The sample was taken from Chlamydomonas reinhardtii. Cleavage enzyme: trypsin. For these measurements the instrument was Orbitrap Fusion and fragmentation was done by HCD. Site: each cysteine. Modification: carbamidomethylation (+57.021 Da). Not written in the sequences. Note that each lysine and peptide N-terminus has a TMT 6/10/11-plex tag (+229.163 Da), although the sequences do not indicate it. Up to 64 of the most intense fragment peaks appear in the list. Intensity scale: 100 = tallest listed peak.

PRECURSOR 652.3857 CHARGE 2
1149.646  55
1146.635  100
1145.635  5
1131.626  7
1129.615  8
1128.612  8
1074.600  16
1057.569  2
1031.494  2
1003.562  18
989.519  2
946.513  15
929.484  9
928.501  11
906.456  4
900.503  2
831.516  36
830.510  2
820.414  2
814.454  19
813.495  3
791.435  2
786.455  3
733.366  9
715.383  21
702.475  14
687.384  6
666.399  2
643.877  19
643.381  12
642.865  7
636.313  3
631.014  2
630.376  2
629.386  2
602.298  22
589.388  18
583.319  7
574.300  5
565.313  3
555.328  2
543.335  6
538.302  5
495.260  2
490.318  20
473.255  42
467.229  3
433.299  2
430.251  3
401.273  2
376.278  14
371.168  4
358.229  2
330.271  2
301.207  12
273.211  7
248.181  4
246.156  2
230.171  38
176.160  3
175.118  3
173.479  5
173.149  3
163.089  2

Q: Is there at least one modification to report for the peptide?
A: No modifications to list.

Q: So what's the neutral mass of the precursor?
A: It is 1302.757 Da, since (m/z − 1.00728) × 2 gives that value.

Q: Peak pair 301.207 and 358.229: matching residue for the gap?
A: It works out to 57.022, which fits glycine (G) (residue mass 57.021).

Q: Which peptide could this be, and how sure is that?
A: AGDEIVNK [0.99]

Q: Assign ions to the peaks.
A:
| m/z | ion |
|---|---|
| 230.171 | cleaved tag |
| 273.211 | a1 |
| 301.207 | b1 |
| 358.229 | b2 |
| 376.278 | y1 |
| 473.255 | b3 |
| 490.318 | y2 |
| 574.300 | a4 |
| 589.388 | y3 |
| 602.298 | b4 |
| 643.381 | p-H2O++ |
| 643.877 | p-NH3++ |
| 687.384 | a5 |
| 702.475 | y4 |
| 715.383 | b5 |
| 786.455 | a6 |
| 813.495 | y5-H2O |
| 814.454 | b6 |
| 831.516 | y5 |
| 900.503 | a7 |
| 928.501 | b7 |
| 1003.562 | y7 |